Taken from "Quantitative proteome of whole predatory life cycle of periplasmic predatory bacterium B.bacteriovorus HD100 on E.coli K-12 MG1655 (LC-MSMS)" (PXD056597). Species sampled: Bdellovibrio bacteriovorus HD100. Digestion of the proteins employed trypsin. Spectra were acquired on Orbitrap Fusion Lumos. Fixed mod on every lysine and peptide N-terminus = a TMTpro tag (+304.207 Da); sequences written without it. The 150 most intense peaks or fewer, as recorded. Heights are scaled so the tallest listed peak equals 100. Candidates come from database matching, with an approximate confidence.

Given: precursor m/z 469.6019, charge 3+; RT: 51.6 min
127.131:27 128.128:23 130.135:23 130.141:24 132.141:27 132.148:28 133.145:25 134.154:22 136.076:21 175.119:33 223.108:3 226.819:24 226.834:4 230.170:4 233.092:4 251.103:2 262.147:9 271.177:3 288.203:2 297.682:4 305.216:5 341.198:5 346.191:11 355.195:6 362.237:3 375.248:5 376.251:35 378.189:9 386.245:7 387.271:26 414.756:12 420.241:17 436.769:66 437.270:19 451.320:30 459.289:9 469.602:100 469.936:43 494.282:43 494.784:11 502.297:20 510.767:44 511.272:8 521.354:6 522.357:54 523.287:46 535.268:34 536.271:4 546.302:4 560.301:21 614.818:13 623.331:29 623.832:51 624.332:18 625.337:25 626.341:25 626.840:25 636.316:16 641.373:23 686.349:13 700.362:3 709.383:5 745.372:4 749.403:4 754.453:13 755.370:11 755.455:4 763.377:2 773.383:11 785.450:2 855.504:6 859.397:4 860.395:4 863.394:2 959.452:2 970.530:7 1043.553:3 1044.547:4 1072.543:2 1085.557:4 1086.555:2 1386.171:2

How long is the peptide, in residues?
It contains 9 residues.

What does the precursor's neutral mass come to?
M = (m/z − 1.00728) × 3 = 1405.784 Da.

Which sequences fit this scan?
1. DDTIRDVIR, probability 99%

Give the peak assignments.
y_1 at 175.119 | y_2 at 288.203 | y_3 at 387.271 | y_4 at 502.297 | y_6²⁺ at 386.245 | y_7²⁺ at 436.769 | y_8²⁺ at 494.282 | b_1 at 420.241 | b_2 at 535.268 | b_3 at 636.316 | b_4 at 749.403 | b_6²⁺ at 510.767 | b_7²⁺ at 560.301 | y_2-NH3 at 271.177 | y_5-NH3 at 641.373 | y_6-NH3 at 754.453 | y_7-NH3 at 855.504 | y_8-NH3 at 970.530 | precursor³⁺ at 469.602 | cleaved tag at 305.216 | reporter ion at 127.131 | reporter ion at 128.128 | reporter ion at 130.135 | reporter ion at 130.141 | reporter ion at 132.141 | reporter ion at 132.148 | reporter ion at 133.145 | reporter ion at 134.154 | y_7²⁺ M+1 at 437.270 | precursor³⁺ M+1 at 469.936 | y_8²⁺ M+1 at 494.784 | b_6²⁺ M+1 at 511.272 | b_2 M+1 at 536.271 | y_6-NH3 M+1 at 755.455